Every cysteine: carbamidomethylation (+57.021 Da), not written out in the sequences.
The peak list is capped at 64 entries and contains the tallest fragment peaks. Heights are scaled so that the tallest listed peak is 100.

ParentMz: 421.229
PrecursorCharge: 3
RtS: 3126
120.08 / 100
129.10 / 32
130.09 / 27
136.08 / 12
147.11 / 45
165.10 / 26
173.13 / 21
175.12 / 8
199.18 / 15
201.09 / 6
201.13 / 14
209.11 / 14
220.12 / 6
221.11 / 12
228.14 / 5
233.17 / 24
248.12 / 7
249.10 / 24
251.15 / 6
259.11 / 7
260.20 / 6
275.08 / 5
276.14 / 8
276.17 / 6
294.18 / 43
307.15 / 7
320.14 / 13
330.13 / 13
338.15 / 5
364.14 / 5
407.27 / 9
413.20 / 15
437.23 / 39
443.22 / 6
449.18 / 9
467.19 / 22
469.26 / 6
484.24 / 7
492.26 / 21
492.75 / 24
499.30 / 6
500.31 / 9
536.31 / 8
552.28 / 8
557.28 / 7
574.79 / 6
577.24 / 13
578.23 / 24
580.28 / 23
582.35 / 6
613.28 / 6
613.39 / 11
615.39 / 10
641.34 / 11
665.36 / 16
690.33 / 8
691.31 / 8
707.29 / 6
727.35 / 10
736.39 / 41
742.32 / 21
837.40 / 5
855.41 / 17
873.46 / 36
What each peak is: Imm-F = 120.08, y1 = 147.11, y2 = 294.18, y6 = 736.39, y7^2 = 437.23, y7 = 873.46, y1-H2O = 129.10, y1-NH3 = 130.09, y8-NH3^2 = 492.75, a2 = 233.17, int(HAEE) = 467.19, y8-H2O^2 = 492.26, b7 = 855.41, y5 = 665.36, int(FQH) = 413.20, int(HA) = 209.11, int(HAE-H2O) = 320.14, int(AEE) = 330.13, y3 = 407.27, y4 = 536.31, int(FQ) = 276.14, int(FQHA) = 484.24, y2-H2O = 276.17, y9^2 = 574.79, int(AE) = 201.09, int(AEEI) = 443.22, b7-H2O = 837.40, int(HAE) = 338.15
Match: LFQHAEEIFK
Confidence: very high, 99%
PTMs: none
Elemental formula: C60H88N14O16
Calculated monoisotopic mass: 1260.6503 Da
Explained intensity: 61%
Bonds covered: 8 of 9
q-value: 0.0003

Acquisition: The peptides come from proteins digested with trypsin. Which instrument and fragmentation? Orbitrap Fusion Lumos and HCD.